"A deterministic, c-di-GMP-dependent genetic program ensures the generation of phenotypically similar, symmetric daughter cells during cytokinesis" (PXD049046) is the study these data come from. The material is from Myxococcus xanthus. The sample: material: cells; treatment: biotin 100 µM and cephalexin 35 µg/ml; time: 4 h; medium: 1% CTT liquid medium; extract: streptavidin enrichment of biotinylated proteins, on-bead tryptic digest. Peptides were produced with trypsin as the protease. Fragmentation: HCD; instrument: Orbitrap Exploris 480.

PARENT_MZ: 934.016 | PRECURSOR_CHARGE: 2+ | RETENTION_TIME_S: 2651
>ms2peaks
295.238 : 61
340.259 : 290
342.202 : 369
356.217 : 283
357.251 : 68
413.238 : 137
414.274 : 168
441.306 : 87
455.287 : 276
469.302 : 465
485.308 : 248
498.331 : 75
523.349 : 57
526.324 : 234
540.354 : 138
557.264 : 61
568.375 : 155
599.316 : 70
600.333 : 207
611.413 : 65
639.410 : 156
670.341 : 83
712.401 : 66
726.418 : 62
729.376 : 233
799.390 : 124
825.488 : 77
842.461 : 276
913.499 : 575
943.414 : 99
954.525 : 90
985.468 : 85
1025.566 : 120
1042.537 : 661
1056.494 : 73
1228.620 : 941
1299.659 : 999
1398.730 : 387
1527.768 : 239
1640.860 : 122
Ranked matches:
* LLLEVAWEALEDAGLPK, 0.99
Formula: C87H139N19O26
Theoretical neutral mass: 1866.0139 Da
Share of listed intensity explained: 86%
Bond coverage: 13 of 16
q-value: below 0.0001
Precursor neutral mass: 1866.017 Da
Stretches of unproven order: L15-K17
Ion assignments: y12 = 1299.659, y11 = 1228.620, y10 = 1042.537, y9 = 913.499, b4 = 469.302, y13 = 1398.730, internal LEV = 342.202, b3 = 340.259, internal LLE = 356.217, internal LLEV = 455.287, y8 = 842.461, y5 = 485.308, y14 = 1527.768, y7 = 729.376, y6 = 600.333, y4 = 414.274, b6 = 639.410, b5 = 568.375, internal LEVA = 413.238, y15 = 1640.860, b9 = 1025.566, b8 = 954.525, a4 = 441.306, b7 = 825.488, y3 = 357.251, a6 = 611.413